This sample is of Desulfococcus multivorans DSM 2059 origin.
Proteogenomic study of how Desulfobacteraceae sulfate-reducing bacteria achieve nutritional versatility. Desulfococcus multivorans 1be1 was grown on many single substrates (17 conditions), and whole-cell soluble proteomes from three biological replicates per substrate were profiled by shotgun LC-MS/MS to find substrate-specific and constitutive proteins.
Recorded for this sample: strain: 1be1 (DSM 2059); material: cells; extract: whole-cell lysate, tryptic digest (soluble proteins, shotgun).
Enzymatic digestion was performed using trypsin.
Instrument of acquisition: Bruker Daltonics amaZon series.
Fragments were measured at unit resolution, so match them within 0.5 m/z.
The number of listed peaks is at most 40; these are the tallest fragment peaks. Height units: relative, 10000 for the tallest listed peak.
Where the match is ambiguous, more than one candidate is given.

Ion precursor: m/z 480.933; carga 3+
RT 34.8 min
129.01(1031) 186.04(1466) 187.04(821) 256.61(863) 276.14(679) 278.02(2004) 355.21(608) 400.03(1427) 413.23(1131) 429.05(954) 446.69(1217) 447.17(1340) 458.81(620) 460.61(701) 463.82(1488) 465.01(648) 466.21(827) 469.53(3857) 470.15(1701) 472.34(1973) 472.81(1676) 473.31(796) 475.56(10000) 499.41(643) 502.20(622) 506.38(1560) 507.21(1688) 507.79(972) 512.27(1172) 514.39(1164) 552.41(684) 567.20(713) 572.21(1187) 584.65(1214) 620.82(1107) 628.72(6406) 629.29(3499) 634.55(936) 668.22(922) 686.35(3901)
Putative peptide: GKGANSTVTIVHTR
Assignment confidence: 0.90
Competing matches: none in contention
Modified residues: none
Backbone bonds with an ion: 6 of 13
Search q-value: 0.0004
Organism: Desulfococcus multivorans
Precursor neutral mass: 1439.777 Da
Matched peaks: b2 (186.04) | y4^2 (256.61) | y2 (276.14) | y3 (413.23) | y8^2 (463.82) | y9^2 (507.21) | y4 (512.27) | y12^2 (628.72)